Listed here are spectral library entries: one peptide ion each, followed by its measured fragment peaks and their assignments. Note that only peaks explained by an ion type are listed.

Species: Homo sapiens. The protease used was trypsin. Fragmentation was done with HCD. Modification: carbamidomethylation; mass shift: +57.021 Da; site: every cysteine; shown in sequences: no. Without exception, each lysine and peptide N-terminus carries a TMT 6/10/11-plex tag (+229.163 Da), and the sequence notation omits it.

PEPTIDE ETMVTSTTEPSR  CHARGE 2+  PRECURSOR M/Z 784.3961
158.092 (52) y1-17
175.119 (457) y1
185.092 (90) int(PS)
230.170 (728) whole tag
245.125 (100) y2-17
331.218 (320) a1
342.178 (524) y3-17
359.204 (1000) y3
359.213 (387) b1
460.261 (290) b2
488.247 (84) y4
563.306 (91) a3
591.302 (424) b3
690.370 (348) b4
775.390 (448) precursor-18^2+
777.372 (97) y7
791.417 (220) b5
878.419 (225) y8
977.490 (98) y9
1062.531 (83) b8-18
1108.530 (90) y10
1191.573 (94) b9-18
1209.583 (750) b9
Certainty: 0.99

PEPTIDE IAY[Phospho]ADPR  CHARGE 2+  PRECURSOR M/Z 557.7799
112.087 (34) imm R-17
136.076 (41) imm Y
158.092 (36) y1-17
175.119 (299) y1
216.042 (28) imm Y(ph)
230.170 (247) whole tag
255.145 (134) y2-17
272.171 (1000) y2
315.260 (78) a1
343.255 (96) b1
414.291 (55) b2
657.320 (45) b3
728.357 (38) b4
843.382 (273) b5
Certainty: 0.99

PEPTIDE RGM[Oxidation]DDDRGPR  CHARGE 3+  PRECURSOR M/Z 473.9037
112.087 (129) imm R-17
175.119 (145) y1
230.170 (98) whole tag
234.638 (25) y4-17^2+
243.151 (368) y4^2+
272.172 (79) y2
300.664 (1000) y5^2+
329.194 (153) y3
349.172 (27) y6-18^2+
353.181 (30) b4^2+
358.178 (192) y6^2+
415.691 (37) y7^2+
452.571 (398) precursor-64^3+
467.899 (31) precursor-18^3+
641.357 (108) b4-64
756.382 (166) b5-64
871.411 (32) b6-64
Certainty: 0.99